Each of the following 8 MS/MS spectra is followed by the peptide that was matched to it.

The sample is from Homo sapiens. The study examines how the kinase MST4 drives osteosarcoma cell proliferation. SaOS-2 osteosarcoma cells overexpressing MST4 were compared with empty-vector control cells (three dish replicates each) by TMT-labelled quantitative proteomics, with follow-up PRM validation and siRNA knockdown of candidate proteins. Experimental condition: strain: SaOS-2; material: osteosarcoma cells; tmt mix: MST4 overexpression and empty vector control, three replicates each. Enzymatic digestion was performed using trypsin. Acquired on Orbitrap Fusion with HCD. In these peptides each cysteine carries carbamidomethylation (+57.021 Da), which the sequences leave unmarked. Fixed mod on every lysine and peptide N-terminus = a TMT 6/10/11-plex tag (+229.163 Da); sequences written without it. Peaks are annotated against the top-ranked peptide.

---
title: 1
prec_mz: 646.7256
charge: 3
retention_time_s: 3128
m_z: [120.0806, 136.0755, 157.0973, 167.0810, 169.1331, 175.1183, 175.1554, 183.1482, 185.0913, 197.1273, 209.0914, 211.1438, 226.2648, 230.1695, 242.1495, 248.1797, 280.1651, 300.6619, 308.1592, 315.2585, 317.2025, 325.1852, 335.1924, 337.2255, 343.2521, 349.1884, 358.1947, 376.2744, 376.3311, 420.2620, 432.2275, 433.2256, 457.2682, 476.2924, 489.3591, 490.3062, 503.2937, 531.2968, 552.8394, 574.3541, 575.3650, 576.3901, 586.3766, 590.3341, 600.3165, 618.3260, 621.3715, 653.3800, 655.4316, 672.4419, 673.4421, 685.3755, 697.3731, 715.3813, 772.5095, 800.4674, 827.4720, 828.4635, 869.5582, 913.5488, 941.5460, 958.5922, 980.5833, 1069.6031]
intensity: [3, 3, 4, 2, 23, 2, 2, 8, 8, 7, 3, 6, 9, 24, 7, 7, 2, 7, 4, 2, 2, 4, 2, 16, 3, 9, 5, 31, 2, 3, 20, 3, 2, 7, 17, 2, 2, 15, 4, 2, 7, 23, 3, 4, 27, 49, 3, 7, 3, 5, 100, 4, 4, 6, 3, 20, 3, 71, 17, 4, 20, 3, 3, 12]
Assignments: 376.2744 [y1], 489.3591 [y2], 576.3901 [y3], 673.4421 [y4], 337.2255 [y4++], 772.5095 [y5], 869.5582 [y6], 317.2025 [b1], 432.2275 [b2], 531.2968 [b3], 618.3260 [b4], 715.3813 [b5], 828.4635 [b6], 941.5460 [b7], 1069.6031 [b8], 655.4316 [y4-H2O], 980.5833 [y7-NH3], 490.3062 [y7-H2O++], 600.3165 [b4-H2O], 697.3731 [b5-H2O], 503.2937 [a3], 590.3341 [a4], 800.4674 [a6], 913.5488 [a7], 157.0973 [int(SP-CO)], 167.0810 [int(SP-H2O)], 169.1331 [int(PV-CO)], 183.1482 [int(PI-CO)], 185.0913 [int(SP)], 197.1273 [int(PV)], 211.1438 [int(PI)], 242.1495 [int(IQ)], 325.1852 [int(QPV)], 230.1695 [cleaved tag]
Ranking: {"SDVSPIIQPVPSIK": "confident, 99%"}
Chemical formula: C83[13C]8H154N18[15N]2O25; Precursor error: -2.8 ppm; Explained intensity: 82%; Cleavages seen: 13 of 13; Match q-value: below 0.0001; Protein match: Ubiquitin carboxyl-terminal hydrolase 8 (USP8, P40818); Observed mass: 1937.155 Da

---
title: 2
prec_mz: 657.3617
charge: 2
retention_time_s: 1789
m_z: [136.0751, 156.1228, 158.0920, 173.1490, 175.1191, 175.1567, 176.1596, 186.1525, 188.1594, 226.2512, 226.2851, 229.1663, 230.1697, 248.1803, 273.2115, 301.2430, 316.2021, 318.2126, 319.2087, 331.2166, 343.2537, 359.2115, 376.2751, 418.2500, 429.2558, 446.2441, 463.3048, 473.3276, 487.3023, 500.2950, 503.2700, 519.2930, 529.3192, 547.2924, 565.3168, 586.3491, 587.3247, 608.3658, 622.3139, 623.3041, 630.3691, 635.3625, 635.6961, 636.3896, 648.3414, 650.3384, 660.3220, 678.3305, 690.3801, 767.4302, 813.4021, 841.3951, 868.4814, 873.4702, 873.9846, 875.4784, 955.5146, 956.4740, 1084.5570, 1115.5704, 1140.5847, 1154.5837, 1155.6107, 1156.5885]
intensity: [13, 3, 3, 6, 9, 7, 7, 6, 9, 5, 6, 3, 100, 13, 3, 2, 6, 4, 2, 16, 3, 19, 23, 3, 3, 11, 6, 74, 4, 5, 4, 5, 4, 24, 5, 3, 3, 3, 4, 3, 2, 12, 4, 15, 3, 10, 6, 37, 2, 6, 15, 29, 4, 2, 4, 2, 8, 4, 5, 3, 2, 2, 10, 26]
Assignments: 376.2751 [y1], 473.3276 [y2], 636.3896 [y3], 767.4302 [y4], 868.4814 [y5], 955.5146 [y6], 359.2115 [b1], 446.2441 [b2], 547.2924 [b3], 678.3305 [b4], 841.3951 [b5], 660.3220 [b4-H2O], 331.2166 [a1], 418.2500 [a2], 519.2930 [a3], 650.3384 [a4], 813.4021 [a5], 136.0751 [imm. Y], 230.1697 [cleaved tag]
Ranking: {"ESTMYPK": "confident, 99%"}
Chemical formula: C53[13C]8H98N10[15N]2O17S; Precursor error: -1.1 ppm; Explained intensity: 65%; Cleavages seen: 6 of 6; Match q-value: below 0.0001; Protein match: Protein RCC2 (RCC2, Q9P258); Observed mass: 1312.709 Da

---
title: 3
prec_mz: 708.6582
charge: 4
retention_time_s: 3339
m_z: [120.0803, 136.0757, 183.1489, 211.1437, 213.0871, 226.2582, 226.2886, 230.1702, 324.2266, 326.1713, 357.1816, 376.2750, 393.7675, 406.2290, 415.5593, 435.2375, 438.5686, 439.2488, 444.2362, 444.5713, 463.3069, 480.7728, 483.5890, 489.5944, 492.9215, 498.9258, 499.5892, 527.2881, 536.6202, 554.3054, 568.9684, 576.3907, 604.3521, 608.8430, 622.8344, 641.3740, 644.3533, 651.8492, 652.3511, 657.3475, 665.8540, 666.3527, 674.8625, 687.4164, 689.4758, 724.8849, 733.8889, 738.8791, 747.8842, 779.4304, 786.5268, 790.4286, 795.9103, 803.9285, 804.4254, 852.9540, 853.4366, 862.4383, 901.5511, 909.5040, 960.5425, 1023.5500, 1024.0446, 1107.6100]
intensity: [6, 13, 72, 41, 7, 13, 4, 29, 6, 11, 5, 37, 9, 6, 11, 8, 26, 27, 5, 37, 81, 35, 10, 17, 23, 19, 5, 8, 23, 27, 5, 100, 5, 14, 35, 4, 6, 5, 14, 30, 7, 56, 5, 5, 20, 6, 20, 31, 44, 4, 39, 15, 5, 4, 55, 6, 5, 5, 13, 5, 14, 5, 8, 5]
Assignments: 376.2750 [y1], 463.3069 [y2], 576.3907 [y3], 689.4758 [y4], 786.5268 [y5], 393.7675 [y5++], 901.5511 [y6], 960.5425 [b4], 480.7728 [b4++], 1107.6100 [b5], 554.3054 [b5++], 622.8344 [b6++], 415.5593 [b6+++], 666.3527 [b7++], 444.5713 [b7+++], 747.8842 [b8++], 498.9258 [b8+++], 804.4254 [b9++], 536.6202 [b9+++], 852.9540 [b10++], 568.9684 [b10+++], 909.5040 [b11++], 644.3533 [b12+++], 1023.5500 [b13++], 657.3475 [b7-H2O++], 738.8791 [b8-H2O++], 795.9103 [b9-NH3++], 183.1489 [int(LP-CO)], 211.1437 [int(LP)], 213.0871 [int(DP)], 324.2266 [int(LPI)], 326.1713 [int(IDP)], 120.0803 [imm. F], 136.0757 [imm. Y], 230.1702 [cleaved tag], 1024.0446 [b13++ M+1]
Ranking: {"EKEDFHSYLPIIDPILSK": "confident, 99%"}
Chemical formula: C124[13C]12H214N25[15N]3O36; Precursor error: -1.8 ppm; Explained intensity: 78%; Cleavages seen: 14 of 17; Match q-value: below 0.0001; Protein match: Abnormal spindle-like microcephaly-associated protein (ASPM, Q8IZT6); Observed mass: 2830.604 Da

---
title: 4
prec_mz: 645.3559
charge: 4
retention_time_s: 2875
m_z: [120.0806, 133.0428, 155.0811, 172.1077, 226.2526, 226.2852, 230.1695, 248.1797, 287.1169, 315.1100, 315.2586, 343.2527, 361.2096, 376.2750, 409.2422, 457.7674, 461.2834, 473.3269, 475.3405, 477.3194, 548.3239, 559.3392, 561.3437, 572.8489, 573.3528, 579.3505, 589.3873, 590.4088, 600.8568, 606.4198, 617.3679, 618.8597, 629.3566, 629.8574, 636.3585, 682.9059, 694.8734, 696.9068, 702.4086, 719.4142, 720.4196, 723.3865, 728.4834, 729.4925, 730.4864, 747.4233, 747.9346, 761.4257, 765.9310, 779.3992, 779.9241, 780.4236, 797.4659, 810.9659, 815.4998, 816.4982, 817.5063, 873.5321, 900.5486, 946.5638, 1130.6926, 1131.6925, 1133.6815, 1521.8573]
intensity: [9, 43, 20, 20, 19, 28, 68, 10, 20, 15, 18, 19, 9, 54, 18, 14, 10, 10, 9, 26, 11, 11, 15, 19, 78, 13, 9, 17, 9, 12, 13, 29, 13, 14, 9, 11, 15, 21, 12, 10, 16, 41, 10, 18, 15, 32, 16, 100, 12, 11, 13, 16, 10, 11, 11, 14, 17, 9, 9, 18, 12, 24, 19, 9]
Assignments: 376.2750 [y1], 548.3239 [y3], 779.3992 [y6], 629.3566 [b7++], 694.8734 [b8++], 723.3865 [b9++], 779.9241 [b10++], 230.1695 [cleaved tag], 629.8574 [b7++ M+1], 780.4236 [b10++ M+1]
Ranking: {"SDKLPEEMGLLQGSSGDK": "probable, 90%"}
Chemical formula: C102[13C]12H191N24[15N]3O37S; Precursor error: +0.6 ppm; Explained intensity: 21%; Cleavages seen: 7 of 17; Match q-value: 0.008; Protein match: Cell surface glycoprotein MUC18 (MCAM, P43121); Observed mass: 2577.394 Da

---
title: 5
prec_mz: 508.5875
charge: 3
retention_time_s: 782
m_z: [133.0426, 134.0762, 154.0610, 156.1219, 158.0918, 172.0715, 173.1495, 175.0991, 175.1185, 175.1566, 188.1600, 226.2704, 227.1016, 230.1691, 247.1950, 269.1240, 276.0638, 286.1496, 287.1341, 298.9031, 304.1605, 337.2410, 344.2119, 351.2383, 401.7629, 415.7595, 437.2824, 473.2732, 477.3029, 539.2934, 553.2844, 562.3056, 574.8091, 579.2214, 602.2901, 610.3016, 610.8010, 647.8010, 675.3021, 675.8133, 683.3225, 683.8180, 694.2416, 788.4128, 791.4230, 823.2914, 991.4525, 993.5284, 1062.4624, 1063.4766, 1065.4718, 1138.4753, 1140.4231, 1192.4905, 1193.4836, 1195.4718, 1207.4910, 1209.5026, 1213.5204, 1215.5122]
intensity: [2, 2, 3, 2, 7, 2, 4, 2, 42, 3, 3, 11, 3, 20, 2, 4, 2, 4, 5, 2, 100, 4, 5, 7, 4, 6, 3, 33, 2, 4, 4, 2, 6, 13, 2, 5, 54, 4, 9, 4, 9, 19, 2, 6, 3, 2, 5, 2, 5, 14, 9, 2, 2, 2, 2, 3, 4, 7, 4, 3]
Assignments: 175.1185 [y1], 304.1605 [y2], 579.2214 [y4], 694.2416 [y5], 823.2914 [y6], 344.2119 [b1], 351.2383 [b2++], 415.7595 [b3++], 473.2732 [b4++], 553.2844 [b5++], 610.8010 [b6++], 158.0918 [y1-NH3], 286.1496 [y2-H2O], 287.1341 [y2-NH3], 602.2901 [b6-NH3++], 276.0638 [int(DC)], 133.0426 [imm. C(cam)], 230.1691 [cleaved tag]
Ranking: {"NKEDCDER": "confident, 99%"}
Chemical formula: C55[13C]8H104N16[15N]2O23S; Precursor error: -2.9 ppm; Explained intensity: 62%; Cleavages seen: 7 of 7; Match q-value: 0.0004; Protein match: Mis18-binding protein 1 (MIS18BP1, Q6P0N0); Observed mass: 1522.741 Da

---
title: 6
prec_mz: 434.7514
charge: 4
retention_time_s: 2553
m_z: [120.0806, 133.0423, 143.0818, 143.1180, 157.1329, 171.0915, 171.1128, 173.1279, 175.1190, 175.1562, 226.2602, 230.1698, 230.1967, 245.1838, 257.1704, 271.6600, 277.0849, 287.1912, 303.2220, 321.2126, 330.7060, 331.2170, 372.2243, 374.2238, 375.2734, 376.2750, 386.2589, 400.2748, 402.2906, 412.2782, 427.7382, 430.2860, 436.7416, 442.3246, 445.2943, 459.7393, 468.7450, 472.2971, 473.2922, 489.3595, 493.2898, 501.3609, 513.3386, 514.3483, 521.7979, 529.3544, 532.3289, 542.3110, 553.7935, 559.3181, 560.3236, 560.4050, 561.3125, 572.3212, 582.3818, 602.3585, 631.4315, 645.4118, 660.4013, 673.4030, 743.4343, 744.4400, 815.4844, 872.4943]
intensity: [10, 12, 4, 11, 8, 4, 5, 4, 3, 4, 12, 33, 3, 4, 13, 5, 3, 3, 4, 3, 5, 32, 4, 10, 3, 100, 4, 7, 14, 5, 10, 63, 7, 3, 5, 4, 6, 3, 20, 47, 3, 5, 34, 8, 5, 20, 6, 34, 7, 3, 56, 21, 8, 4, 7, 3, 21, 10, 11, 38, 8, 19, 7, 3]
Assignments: 376.2750 [y1], 513.3386 [y2], 257.1704 [y2++], 660.4013 [y3], 330.7060 [y3++], 468.7450 [y5++], 553.7935 [y7++], 331.2170 [b1], 430.2860 [b2], 529.3544 [b3], 743.4343 [y4-CH4SO], 436.7416 [y5-CH4SO++], 459.7393 [y5-H2O++], 521.7979 [y7-CH4SO++], 412.2782 [b2-H2O], 303.2220 [a1], 402.2906 [a2], 501.3609 [a3], 120.0806 [imm. F], 230.1698 [cleaved tag]
Ranking: {"TVVTGIEM[Oxidation]FHK": "confident, 99%"}
Chemical formula: C73[13C]8H132N16[15N]2O21S; Precursor error: +1.2 ppm; Explained intensity: 46%; Cleavages seen: 8 of 10; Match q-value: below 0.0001; Protein match: Elongation factor Tu, mitochondrial (TUFM, P49411); Observed mass: 1734.976 Da

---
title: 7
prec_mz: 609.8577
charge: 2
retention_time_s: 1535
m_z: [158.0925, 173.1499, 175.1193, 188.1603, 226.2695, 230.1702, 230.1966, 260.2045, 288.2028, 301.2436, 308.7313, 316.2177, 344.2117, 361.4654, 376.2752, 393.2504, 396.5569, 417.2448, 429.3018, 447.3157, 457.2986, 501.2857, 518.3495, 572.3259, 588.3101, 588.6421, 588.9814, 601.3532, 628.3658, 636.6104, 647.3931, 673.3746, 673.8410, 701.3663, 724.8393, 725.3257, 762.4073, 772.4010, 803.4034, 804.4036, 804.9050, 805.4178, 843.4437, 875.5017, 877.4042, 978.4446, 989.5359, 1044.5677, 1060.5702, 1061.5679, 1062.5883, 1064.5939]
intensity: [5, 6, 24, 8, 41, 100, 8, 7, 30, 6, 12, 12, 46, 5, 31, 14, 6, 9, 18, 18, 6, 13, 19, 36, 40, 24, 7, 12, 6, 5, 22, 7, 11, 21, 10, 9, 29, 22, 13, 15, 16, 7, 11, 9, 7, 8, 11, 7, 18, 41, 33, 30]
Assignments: 376.2752 [y1], 447.3157 [y2], 518.3495 [y3], 647.3931 [y4], 762.4073 [y5], 875.5017 [y6], 344.2117 [b1], 457.2986 [b2], 572.3259 [b3], 701.3663 [b4], 772.4010 [b5], 843.4437 [b6], 316.2177 [a1], 429.3018 [a2], 673.3746 [a4], 601.3532 [precursor-NH3++], 230.1702 [cleaved tag]
Ranking: {"NIDEAAK": "confident, 99%"}
Chemical formula: C47[13C]8H93N11[15N]2O17; Precursor error: -1.1 ppm; Explained intensity: 45%; Cleavages seen: 6 of 6; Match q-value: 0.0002; Protein match: Glycylpeptide N-tetradecanoyltransferase 2 (NMT2, O60551); Observed mass: 1217.701 Da

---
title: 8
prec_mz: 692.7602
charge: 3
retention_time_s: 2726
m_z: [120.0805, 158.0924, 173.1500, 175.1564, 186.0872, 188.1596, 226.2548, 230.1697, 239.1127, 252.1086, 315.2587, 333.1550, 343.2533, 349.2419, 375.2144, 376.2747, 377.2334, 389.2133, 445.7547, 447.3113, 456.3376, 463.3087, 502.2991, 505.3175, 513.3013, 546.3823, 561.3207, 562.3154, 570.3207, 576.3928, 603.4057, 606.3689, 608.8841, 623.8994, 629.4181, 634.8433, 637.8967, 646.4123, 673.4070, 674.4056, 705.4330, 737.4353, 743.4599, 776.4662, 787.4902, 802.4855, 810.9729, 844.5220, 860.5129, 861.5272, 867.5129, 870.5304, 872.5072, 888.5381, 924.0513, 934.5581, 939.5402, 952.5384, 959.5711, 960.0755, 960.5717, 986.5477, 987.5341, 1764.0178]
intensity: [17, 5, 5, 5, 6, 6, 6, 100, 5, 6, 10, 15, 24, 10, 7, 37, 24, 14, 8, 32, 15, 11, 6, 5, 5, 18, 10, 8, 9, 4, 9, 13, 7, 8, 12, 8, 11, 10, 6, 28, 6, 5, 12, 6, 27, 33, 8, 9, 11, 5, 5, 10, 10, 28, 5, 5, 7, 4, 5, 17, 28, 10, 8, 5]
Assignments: 376.2747 [y1], 505.3175 [y2], 606.3689 [y3], 705.4330 [y4], 802.4855 [y5], 608.8841 [y7++], 673.4070 [y8++], 737.4353 [y9++], 810.9729 [y10++], 867.5129 [y11++], 343.2533 [b1], 456.3376 [b2], 603.4057 [b3], 860.5129 [b5], 637.8967 [b7++], 315.2587 [a1], 120.0805 [imm. F], 230.1697 [cleaved tag]
Ranking: {"LIFQEGKPVTEK": "confident, 99%"}
Chemical formula: C88[13C]12H165N18[15N]3O25; Precursor error: -0.5 ppm; Explained intensity: 40%; Cleavages seen: 10 of 11; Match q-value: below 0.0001; Protein match: Lipopolysaccharide-responsive and beige-like anchor protein (LRBA, P50851); Observed mass: 2075.259 Da